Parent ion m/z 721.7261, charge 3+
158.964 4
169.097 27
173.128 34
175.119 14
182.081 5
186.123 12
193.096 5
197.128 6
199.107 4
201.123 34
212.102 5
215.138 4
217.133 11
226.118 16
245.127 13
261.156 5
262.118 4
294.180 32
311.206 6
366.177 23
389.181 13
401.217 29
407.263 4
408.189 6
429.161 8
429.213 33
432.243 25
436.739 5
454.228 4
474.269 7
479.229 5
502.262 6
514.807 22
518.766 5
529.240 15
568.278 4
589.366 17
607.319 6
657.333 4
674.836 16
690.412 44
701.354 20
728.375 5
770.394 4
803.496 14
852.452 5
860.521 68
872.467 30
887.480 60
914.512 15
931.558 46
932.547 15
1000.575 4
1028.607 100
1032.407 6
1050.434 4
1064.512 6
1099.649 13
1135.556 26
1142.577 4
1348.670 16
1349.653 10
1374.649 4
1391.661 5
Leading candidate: IDHYKPFYAPAGLTTTLVR, very high, 99%
Monoisotopic mass: 2162.1524 Da
Mass error: +1.9 ppm
Explained intensity: 53%
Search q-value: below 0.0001
Source protein: pH-response regulator protein palF/RIM8 (RIM8, P53179)
Location: 286-304
Order taken from the database: I1-H3, P6-Y8, T15-V18
Marked peaks: 1028.61 y10 | 860.52 y8 | 931.56 y9 | 690.41 y6 | 201.12 a2 | 169.10 internal AP | 1135.56 b9 | 366.18 b3 | 514.81 y10^2 | 589.37 y5 | 226.12 internal PAG | 529.24 b4 | 803.50 y7 | 175.12 y1 | 1099.65 y11 | 245.13 internal PF | 217.13 internal PF-28 | 408.19 internal PFY | 1064.51 b8 | 197.13 internal LT-18 | 479.23 internal PFYA | 728.38 b13-18^2 | 657.33 b5 | 568.28 b9^2 | 215.14 internal LT

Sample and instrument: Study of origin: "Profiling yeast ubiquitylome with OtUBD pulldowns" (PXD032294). This sample is of Saccharomyces cerevisiae origin. Sample conditions: material: whole cell lysate, affinity pulldown eluate; medium: YPD; time: mid-exponential phase. Protease: trypsin. The peptides were measured on Q Exactive.